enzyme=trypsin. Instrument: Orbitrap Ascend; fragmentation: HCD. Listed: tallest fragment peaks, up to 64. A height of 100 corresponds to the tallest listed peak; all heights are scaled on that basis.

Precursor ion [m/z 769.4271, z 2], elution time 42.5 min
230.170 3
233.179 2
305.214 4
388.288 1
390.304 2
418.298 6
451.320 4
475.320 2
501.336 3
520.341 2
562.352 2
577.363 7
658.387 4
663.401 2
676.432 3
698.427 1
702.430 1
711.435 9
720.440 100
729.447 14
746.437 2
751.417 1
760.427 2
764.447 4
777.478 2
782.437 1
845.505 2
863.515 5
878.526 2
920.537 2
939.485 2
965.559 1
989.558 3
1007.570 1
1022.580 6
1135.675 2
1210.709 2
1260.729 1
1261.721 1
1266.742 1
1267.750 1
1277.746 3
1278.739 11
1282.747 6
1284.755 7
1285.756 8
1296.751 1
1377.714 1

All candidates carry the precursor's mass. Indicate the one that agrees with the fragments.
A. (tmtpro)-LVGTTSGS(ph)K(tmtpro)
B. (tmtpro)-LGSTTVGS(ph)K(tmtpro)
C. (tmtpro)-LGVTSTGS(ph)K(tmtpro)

Answer: B
Matched b and y ions: 4 for A, 8 for B and 5 for C.

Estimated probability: 99%
Interpreted peaks: 451.320 y1, 418.298 b1, 475.320 b2, 562.352 b3, 663.401 b4, 764.447 b5, 863.515 b6, 920.537 b7, 520.341 y2-H3PO4, 577.363 y3-H3PO4, 676.432 y4-H3PO4, 777.478 y5-H3PO4, 878.526 y6-H3PO4, 965.559 y7-H3PO4, 1022.580 y8-H3PO4, 746.437 b5-H2O, 845.505 b6-H2O, 989.558 b8-H3PO4, 390.304 a1, 720.440 p-H3PO4++, 760.427 p-H2O++, 305.214 tag ion